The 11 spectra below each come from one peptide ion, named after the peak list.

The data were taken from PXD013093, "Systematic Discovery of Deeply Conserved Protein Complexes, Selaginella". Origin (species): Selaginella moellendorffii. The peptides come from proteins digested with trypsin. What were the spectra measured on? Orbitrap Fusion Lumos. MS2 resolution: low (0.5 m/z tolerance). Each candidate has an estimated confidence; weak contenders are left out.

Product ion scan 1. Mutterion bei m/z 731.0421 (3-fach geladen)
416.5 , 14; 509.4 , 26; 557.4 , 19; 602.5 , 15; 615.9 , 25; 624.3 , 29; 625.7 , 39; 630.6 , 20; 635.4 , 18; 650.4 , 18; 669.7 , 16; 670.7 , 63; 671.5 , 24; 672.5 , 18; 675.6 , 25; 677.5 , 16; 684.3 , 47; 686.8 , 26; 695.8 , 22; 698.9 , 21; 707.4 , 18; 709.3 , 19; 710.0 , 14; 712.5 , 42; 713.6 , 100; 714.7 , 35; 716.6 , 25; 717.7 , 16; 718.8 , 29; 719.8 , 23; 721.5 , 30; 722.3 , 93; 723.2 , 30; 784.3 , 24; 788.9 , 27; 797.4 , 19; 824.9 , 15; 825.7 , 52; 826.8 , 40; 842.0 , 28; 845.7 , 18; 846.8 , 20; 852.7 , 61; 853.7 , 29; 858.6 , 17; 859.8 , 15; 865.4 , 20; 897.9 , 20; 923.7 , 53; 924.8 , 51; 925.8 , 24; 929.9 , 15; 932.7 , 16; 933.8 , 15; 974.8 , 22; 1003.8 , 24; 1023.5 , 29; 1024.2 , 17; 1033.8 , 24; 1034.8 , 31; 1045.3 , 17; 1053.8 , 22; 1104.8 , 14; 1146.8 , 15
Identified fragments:
y4+	509.4
y5+ +D	624.3
y7+ +DL	852.7
y8+ +A	923.7
b6+	712.5
b7+ +I	825.7
b9+ +VE	1053.8
b12++ +SQA	670.7
b18++	1023.5
y7+ isotope	853.7
Best hit: VQELLEIVESQADLDSQFK (confidence 90%)

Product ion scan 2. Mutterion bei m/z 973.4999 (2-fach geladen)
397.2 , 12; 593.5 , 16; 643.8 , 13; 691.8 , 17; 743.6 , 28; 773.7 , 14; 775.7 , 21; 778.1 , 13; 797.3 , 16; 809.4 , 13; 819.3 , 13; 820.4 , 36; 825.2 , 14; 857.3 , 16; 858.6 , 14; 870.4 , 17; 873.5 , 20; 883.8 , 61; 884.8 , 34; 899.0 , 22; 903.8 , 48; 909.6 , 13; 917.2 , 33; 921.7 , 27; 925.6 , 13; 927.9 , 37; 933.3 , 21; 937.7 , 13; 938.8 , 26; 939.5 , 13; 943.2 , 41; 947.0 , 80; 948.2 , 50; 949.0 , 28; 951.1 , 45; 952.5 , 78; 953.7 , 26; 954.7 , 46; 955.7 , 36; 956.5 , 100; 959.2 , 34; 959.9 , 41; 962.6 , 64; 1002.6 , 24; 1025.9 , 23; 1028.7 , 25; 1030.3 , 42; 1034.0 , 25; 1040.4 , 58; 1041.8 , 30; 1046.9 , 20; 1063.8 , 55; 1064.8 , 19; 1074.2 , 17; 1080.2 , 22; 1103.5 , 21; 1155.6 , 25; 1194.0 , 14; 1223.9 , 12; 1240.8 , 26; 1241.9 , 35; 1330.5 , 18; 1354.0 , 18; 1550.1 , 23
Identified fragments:
y3+ +SYK	397.2
y7+	883.8
y8+ +A	954.7
y11+ +DGN	1240.8
y12+ +I	1354.0
y15++ +TAL	820.4
b6+	593.5
b11+	1063.8
b15+	1550.1
y8-NH3+	937.7
y7+ isotope	884.8
b11+ isotope	1064.8
Best hit: [Gln->pyro-Glu]-QPVTALIDGNAPEFLSYK (confidence 90%)

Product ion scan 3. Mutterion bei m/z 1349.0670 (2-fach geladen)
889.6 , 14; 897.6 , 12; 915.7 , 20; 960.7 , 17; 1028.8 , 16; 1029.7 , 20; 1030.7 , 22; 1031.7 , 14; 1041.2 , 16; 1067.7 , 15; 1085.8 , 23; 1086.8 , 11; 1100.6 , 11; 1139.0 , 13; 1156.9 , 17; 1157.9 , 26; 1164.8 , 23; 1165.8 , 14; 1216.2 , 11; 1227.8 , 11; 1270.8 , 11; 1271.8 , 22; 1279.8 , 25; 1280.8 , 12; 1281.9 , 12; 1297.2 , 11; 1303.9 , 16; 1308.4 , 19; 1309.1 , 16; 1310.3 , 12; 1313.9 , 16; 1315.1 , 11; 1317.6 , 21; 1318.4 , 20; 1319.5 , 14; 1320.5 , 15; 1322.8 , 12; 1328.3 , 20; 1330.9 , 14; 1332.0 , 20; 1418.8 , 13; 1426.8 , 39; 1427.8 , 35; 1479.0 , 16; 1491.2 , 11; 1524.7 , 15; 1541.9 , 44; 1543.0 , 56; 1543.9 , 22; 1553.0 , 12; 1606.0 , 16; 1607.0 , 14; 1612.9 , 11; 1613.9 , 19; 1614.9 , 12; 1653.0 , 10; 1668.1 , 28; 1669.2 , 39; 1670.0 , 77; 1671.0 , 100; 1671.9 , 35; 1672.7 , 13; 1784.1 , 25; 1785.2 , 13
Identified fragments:
y7+	889.6
y8+ +A	960.7
y10+ +GM[Oxidation]	1164.8
y11+ +D	1279.8
y12+ +F	1426.8
y13+ +D	1541.9
y14+ +A	1612.9
y15+ +G	1670.0
y23++	1313.9
b8+	915.7
b9+ +L	1028.8
b10+ +G	1085.8
b11+ +A	1156.9
b12+ +D	1271.8
b13+ +F	1418.8
b8-H2O+	897.6
b10-H2O+	1067.7
b10+ isotope	1086.8
y10+ isotope	1165.8
y11+ isotope	1280.8
y12+ isotope	1427.8
Best hit: ADEILDEELGADFDGM[Oxidation]AFM[Oxidation]FGEDK (confidence 90%)

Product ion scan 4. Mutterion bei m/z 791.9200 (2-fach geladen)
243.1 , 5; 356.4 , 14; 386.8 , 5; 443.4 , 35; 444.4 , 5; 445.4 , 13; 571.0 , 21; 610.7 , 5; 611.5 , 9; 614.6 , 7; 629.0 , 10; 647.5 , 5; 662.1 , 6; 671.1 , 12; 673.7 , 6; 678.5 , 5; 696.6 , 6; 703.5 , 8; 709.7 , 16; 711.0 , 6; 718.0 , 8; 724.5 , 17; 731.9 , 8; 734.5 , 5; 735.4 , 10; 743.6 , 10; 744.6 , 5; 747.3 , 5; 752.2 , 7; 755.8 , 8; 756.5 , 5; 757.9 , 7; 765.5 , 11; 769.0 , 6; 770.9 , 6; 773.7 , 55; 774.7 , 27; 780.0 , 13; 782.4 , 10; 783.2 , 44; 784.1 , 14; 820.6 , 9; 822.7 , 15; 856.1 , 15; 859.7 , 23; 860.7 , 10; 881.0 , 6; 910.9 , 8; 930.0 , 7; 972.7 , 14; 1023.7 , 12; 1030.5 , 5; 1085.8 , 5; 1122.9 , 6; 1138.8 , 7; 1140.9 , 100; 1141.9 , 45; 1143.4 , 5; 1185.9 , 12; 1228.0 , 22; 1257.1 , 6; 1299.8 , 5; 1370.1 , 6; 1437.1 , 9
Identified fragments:
y4+	445.4
y6+ +LD	673.7
y8+ +AD	859.7
y9+ +L	972.7
y11+ +PA	1140.9
y11++	571.0
y12++ +S	614.6
y13++ +L	671.1
b2+ +[Acetyl]-AE	243.1
b3+ +L	356.4
b4+ +S	443.4
b6+ +PA	611.5
b7+ +L	724.5
b10+ +ADL	1023.7
b11+ +D	1138.8
a7+	696.6
parent-H2O++	783.2
b4+ isotope	444.4
y8+ isotope	860.7
y11+ isotope	1141.9
Best hit: [Acetyl]-AELSPALADLDGQLK (confidence 99%)

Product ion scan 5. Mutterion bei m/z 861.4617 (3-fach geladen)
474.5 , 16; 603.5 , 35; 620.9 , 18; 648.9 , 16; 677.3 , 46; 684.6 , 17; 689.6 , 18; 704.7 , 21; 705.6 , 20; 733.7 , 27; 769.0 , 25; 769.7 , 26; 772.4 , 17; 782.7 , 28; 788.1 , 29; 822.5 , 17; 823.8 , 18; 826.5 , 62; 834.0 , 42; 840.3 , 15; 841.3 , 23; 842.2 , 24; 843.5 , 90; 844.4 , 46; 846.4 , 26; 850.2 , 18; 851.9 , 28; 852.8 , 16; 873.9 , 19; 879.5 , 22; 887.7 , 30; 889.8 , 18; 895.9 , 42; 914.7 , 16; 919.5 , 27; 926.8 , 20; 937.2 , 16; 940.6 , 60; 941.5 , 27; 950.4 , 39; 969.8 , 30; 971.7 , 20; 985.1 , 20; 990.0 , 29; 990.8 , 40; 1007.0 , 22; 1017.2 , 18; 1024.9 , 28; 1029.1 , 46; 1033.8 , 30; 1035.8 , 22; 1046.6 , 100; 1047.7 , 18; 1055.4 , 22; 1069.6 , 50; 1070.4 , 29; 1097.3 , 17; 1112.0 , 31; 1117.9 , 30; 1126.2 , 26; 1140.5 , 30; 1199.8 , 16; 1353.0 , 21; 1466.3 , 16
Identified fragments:
y4+	474.5
y5+ +E	603.5
y6+ +T	704.7
y11+	1117.9
y18++	950.4
y19++ +L	1007.0
y23++	1199.8
b7+	684.6
b13+	1353.0
b13++	677.3
b14++ +L	733.7
b20++	990.8
b21++ +E	1055.4
b22++ +I	1112.0
b23++ +G	1140.5
y9-H2O+	971.7
y17++ or y8-H2O+	914.7
Best hit: AIEVSALAQDLQILAGGDLTEIGER (confidence 99%)

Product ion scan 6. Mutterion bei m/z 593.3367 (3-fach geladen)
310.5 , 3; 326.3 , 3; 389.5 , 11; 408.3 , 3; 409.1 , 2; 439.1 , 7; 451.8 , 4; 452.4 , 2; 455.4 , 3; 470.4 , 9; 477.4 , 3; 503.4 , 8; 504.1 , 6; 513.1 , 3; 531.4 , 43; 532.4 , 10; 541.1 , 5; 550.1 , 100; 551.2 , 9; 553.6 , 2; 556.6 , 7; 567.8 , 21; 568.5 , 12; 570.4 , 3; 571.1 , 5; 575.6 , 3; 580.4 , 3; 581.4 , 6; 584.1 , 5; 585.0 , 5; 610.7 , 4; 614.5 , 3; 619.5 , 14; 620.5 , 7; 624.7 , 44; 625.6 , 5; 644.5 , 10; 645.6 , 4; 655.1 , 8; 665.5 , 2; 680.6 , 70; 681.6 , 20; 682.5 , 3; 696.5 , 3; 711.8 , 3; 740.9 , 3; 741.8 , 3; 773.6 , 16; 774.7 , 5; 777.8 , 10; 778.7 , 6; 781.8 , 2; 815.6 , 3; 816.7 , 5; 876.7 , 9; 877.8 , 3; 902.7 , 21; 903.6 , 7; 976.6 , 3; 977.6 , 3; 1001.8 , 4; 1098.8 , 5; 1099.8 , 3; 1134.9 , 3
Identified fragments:
y5+	531.4
y6+ +L	644.5
y7+ +E	773.6
y8+ +E	902.7
y9+ +V	1001.8
y10+ +P	1098.8
y10++	550.1
y12++ +PI	655.1
b4+	470.4
b6+ +PI	680.6
b7+ +P	777.8
b7++	389.5
b8+ +V	876.7
b8++	439.1
b10+ +EE	1134.9
b10++	567.8
b11++ +L	624.7
y5+ isotope	532.4
y6+ isotope	645.6
b6+ isotope	681.6
y7+ isotope	774.7
b8+ isotope	877.8
y8+ isotope	903.6
y10+ isotope	1099.8
Best hit: KVELPIPVEELPESAK (confidence 99%)

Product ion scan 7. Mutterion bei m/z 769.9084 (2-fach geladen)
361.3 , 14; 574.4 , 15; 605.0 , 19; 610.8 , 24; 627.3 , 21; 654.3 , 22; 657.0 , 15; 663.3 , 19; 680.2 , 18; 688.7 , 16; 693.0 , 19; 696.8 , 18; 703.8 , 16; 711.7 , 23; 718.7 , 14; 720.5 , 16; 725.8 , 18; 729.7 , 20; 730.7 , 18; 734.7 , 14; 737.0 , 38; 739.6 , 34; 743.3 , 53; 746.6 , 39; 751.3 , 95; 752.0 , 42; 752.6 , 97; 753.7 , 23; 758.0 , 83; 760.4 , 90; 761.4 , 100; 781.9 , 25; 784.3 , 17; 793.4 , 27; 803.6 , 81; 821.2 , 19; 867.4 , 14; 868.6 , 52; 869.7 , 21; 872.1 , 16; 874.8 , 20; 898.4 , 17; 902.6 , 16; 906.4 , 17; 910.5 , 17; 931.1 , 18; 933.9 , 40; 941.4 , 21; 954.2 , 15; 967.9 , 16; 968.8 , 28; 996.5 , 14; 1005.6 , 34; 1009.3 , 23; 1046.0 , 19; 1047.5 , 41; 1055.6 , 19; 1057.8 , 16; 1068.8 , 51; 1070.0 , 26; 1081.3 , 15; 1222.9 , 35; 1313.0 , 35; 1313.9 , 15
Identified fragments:
y6+	739.6
y7+ +E	868.6
y9+ +TV	1068.8
y11+ +DE	1313.0
y11++	657.0
b9-H2O+	1057.8
parent-H2O++	761.4
y7+ isotope	869.7
y9+ isotope	1070.0
y11+ isotope	1313.9
Best hit: IIDETVEQFFGLK (confidence 99%)

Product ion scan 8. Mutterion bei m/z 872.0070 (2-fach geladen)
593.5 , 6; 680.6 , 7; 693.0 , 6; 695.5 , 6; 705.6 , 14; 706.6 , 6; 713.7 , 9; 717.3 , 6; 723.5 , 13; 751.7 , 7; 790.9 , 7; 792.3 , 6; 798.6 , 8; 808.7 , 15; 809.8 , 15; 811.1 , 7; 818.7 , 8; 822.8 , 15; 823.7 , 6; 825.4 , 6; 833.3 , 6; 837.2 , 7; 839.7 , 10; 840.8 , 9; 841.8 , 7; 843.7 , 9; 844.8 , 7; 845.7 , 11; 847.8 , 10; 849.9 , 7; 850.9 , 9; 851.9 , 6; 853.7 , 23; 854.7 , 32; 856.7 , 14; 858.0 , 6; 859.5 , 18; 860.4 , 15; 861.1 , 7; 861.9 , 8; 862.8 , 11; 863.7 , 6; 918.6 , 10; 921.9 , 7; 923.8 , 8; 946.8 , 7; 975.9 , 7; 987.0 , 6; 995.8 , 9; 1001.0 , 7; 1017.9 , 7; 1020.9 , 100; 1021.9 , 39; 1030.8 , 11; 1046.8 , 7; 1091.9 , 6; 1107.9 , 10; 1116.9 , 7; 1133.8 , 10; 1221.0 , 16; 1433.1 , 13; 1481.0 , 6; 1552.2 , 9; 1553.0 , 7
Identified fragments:
y7+	713.7
y9+ +PL	923.8
y10+ +P	1020.9
y11+ +L	1133.8
y12+ +S	1221.0
y14+ +PD	1433.1
y14++	717.3
y16++ +PN	822.8
b7+	723.5
b10+ +PPL	1030.8
y8-H2O+	808.7
y11-NH3+	1116.9
b6-NH3+	593.5
b7-H2O+	705.6
b15-NH3+	1481.0
y10+ isotope	1021.9
Best hit: VPNPDSLPPLPSAVLVK (confidence 90%)

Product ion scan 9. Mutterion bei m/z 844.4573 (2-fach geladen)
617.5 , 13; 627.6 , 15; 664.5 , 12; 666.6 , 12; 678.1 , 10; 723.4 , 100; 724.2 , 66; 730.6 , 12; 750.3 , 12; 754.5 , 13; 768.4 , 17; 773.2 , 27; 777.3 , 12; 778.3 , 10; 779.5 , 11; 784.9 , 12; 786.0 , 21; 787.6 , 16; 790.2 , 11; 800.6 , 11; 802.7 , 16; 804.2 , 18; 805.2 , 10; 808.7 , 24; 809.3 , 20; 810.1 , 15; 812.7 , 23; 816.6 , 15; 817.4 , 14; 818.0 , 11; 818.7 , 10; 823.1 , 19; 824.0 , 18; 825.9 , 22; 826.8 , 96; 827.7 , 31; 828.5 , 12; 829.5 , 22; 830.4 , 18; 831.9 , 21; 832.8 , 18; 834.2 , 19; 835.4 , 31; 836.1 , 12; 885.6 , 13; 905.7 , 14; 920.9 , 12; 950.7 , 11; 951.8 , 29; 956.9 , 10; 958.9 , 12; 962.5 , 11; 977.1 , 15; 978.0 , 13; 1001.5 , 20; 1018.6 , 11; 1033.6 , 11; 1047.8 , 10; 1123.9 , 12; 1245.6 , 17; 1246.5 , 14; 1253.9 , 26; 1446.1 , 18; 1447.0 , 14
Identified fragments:
y9+	787.6
y13++	627.6
parent-H2O++	835.4
Best hit: FVSTPQLQGLGGGADLK (confidence 90%)

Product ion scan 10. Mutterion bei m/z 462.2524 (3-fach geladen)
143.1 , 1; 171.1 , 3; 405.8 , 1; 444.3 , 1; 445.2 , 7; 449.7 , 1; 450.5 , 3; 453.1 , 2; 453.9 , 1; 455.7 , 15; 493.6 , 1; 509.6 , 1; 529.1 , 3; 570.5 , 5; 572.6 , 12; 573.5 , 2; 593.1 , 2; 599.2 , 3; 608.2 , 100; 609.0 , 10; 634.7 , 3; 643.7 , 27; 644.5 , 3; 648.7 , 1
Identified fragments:
y10++	529.1
y11++ +S	572.6
y12++ +A	608.2
y13++ +A	643.7
b2+ +VA	171.1
Best hit: VAASANLDSSKPPK (confidence 90%)

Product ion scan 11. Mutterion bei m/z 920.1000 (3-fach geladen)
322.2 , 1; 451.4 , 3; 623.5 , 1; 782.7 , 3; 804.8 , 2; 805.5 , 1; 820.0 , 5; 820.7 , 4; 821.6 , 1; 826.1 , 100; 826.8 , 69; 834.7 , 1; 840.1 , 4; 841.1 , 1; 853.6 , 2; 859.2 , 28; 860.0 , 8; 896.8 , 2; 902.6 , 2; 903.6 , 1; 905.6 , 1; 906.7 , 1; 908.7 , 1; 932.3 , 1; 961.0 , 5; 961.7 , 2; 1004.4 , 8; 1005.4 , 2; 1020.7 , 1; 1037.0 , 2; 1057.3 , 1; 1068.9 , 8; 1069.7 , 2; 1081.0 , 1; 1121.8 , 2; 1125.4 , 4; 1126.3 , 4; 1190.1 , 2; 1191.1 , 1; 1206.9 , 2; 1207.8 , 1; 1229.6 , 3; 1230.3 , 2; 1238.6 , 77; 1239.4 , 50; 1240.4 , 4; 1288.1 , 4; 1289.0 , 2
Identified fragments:
y14++	782.7
y15++ +D	840.1
y20++	1068.9
y21++ +I	1125.4
y23+++ +PE	826.1
y24++ +V	1288.1
y24+++	859.2
y19++ or b20-H2O++	1004.4
Best hit: LAVPEIESGALDSM[Oxidation]HATDATVDDTQR (confidence 90%)